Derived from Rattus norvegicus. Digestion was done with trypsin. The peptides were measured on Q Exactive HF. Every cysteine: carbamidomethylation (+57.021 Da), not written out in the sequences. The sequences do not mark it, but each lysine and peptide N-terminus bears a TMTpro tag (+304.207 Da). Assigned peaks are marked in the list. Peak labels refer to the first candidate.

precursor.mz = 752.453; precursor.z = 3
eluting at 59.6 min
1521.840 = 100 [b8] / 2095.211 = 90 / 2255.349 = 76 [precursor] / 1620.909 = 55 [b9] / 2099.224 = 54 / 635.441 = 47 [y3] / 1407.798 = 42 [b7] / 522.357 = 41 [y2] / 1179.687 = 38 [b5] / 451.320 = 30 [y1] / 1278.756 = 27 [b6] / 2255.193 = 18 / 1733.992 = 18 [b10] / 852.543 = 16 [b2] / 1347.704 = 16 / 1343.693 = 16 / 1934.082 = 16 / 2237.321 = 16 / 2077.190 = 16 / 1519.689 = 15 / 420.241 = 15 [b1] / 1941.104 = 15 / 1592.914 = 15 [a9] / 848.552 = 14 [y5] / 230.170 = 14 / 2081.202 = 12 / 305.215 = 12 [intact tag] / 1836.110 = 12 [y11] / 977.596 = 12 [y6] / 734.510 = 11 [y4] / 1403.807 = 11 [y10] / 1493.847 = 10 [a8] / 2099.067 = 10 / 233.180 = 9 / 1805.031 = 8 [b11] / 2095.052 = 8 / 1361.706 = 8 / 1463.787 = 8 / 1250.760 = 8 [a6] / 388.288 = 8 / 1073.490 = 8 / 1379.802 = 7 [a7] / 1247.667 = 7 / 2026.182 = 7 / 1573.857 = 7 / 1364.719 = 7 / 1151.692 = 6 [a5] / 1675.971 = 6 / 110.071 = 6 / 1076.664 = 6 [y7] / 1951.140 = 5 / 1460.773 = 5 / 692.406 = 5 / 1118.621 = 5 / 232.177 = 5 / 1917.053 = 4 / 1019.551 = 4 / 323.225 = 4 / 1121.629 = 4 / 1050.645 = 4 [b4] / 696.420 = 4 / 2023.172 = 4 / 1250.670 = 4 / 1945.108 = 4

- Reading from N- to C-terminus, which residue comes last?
  Lysine (K).

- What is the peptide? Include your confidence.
  DKPTEVENVLAK - 99%

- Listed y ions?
  y1, y2, y3, y4, y5, y6, y7, y10 and y11.

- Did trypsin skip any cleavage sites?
  Count: 0.

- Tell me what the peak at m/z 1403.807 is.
  m/z 1403.807 is identified as y10, representing the last 10 residues (PTEVENVLAK), charge 1+.

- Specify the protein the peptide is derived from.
  Isoform 4 of 6-phosphofructo-2-kinase/fructose-2,6-bisphosphatase 2 (Pfkfb2, Q9JJH5-4), residues 450 to 461.